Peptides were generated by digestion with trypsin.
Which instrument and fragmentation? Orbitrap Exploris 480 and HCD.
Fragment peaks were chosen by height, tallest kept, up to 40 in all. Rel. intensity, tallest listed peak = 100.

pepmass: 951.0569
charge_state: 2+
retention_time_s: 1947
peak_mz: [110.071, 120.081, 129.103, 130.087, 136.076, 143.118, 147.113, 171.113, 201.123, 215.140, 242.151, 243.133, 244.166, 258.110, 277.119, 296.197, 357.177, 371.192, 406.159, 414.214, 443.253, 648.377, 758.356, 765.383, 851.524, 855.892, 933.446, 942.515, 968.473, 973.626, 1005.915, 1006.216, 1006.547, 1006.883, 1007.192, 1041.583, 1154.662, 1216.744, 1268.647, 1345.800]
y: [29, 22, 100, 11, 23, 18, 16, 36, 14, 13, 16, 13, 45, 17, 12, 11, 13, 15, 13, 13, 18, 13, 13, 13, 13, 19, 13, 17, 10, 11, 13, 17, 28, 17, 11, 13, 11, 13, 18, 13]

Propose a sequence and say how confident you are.
VTIELEDKLLVFEKPK [99%]

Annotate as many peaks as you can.
y_1 147.113; y_2 244.166; y_5 648.377; y_8 973.626; y_10 1216.744; b_2 201.123; b_4 443.253; b_9 1041.583; b_10 1154.662; y_1-H2O 129.103; y_1-NH3 130.087; b_3-H2O 296.197; immonium F 120.081